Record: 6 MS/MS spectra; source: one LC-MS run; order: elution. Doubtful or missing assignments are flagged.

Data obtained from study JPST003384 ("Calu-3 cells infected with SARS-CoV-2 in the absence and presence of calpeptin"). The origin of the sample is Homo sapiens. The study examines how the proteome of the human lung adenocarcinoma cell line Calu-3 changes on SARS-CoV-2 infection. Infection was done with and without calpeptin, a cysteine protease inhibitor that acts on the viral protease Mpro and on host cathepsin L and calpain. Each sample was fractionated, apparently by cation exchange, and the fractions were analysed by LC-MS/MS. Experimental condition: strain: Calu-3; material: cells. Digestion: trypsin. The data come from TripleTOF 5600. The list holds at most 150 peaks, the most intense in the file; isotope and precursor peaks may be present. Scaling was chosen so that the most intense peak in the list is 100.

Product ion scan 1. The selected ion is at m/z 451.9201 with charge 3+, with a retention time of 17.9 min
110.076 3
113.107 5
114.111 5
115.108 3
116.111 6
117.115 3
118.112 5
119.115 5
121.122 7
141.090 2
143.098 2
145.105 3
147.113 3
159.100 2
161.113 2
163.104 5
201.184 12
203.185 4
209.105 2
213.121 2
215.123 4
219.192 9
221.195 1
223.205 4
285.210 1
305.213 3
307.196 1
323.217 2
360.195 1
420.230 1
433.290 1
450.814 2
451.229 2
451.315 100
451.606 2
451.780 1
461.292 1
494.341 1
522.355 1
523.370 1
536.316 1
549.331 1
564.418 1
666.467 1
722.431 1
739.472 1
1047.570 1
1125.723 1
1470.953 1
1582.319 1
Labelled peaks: nothing assigned
First choice: no reliable match

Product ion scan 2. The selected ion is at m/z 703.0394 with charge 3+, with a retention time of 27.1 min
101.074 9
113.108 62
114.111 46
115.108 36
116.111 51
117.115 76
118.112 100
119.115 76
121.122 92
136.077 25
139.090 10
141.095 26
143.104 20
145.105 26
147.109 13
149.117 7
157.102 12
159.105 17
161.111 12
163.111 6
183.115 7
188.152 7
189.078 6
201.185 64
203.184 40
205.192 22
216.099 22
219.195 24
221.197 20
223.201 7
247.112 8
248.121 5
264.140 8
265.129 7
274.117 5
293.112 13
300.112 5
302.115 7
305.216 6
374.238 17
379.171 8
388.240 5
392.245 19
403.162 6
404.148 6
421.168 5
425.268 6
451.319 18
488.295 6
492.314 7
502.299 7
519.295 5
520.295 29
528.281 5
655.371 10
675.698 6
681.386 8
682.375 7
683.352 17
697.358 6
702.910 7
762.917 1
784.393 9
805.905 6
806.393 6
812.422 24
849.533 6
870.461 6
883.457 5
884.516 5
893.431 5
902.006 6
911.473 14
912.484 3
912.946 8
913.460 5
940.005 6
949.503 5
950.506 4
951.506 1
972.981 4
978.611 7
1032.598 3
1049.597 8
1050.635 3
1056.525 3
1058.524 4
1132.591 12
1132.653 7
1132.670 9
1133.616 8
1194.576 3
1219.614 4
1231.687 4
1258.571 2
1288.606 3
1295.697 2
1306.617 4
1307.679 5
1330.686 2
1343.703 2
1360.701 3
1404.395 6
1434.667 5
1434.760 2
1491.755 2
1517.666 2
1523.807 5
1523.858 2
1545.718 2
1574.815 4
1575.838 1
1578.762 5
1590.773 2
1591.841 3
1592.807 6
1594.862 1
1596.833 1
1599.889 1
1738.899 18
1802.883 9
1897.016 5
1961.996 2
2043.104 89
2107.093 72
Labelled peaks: 113.108 -> reporter, 114.111 -> reporter, 115.108 -> reporter, 116.111 -> reporter, 117.115 -> reporter, 118.112 -> reporter, 119.115 -> reporter, 121.122 -> reporter, 136.077 -> Y immonium, 305.216 -> tag ion, 392.245 -> b1, 425.268 -> y4++, 451.319 -> y1, 492.314 -> a2, 502.299 -> b2-H2O, 520.295 -> b2, 655.371 -> a3, 697.358 -> precursor-NH3+++, 812.422 -> b4, 849.533 -> y4, 911.473 -> b5, 912.484 -> b5 isotope, 1049.597 -> y6, 1058.524 -> b6, 1258.571 -> b8, 1295.697 -> y8, 1523.807 -> y10-CH4SO, 1592.807 -> b11-CH4SO
First choice: (+304.21)-SQYEVM(+15.99)AEQNRK(+304.21), 99%
Bonds covered: 7 of 11
Species: Homo sapiens
Residues the ladder does not order: Y3-E4, A7-E8, Q9-R11

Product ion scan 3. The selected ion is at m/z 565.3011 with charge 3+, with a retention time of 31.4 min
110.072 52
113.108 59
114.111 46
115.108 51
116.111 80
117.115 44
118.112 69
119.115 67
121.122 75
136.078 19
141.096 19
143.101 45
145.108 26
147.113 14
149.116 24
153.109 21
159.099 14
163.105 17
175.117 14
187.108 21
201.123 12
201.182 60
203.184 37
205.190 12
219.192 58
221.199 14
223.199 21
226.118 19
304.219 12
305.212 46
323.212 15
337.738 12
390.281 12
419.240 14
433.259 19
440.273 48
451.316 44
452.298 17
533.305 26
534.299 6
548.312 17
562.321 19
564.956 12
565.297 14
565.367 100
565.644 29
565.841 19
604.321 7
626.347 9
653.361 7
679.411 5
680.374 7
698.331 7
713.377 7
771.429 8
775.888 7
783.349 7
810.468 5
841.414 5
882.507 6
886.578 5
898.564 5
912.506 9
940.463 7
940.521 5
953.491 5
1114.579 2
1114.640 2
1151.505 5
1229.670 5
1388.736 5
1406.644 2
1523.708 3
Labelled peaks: nothing assigned
First choice: not identified

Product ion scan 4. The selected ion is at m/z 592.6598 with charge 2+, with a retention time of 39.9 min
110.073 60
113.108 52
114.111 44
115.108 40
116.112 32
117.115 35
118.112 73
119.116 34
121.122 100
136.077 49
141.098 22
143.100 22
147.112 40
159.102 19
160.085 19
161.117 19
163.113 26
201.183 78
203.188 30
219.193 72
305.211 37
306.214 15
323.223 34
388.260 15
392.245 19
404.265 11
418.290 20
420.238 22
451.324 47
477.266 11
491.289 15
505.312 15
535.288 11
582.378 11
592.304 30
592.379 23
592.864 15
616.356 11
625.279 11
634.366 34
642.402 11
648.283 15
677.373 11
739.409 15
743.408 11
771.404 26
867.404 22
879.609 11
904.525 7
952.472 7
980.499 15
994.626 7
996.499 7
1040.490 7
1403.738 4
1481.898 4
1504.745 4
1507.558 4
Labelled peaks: nothing assigned
First choice: unknown

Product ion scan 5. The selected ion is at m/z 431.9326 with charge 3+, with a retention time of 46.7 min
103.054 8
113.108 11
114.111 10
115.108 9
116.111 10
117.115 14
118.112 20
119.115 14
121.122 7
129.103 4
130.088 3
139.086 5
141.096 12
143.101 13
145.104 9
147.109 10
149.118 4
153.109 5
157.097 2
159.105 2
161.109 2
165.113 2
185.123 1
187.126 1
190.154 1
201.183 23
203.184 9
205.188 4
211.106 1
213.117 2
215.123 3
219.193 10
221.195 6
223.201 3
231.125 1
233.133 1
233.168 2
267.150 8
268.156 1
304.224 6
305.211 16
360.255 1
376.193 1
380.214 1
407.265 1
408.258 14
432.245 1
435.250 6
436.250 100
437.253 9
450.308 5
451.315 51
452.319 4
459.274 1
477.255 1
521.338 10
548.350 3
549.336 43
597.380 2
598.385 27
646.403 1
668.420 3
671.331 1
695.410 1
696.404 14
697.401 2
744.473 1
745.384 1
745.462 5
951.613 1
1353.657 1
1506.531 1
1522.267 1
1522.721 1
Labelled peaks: nothing assigned
First choice: unidentified

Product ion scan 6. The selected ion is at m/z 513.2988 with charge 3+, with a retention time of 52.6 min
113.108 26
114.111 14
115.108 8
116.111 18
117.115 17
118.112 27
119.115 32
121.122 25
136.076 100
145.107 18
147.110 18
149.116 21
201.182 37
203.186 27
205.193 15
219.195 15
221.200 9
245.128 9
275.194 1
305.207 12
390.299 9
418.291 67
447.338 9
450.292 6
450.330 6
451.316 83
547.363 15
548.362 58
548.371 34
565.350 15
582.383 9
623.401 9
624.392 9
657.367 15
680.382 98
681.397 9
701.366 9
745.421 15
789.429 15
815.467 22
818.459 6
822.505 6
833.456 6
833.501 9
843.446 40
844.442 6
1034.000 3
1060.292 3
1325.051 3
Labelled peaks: nothing assigned
First choice: none found